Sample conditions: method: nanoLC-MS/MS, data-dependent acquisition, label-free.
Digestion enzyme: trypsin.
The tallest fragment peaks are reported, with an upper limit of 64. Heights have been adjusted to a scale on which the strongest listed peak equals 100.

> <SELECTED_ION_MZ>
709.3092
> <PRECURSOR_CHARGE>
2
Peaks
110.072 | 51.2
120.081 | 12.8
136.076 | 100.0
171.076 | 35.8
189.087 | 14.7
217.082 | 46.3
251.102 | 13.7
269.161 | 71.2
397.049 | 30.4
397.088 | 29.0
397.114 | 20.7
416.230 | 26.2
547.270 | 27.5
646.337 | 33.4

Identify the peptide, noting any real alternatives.
TDYDNYVMFHL
Chance of being right: 99%
Alternatives: none

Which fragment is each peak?
y_2	269.161
y_3	416.230
y_4	547.270
y_5	646.337
b_2	217.082
a_2	189.087
imm(H)	110.072
imm(F)	120.081
imm(Y)	136.076

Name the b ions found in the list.
b2.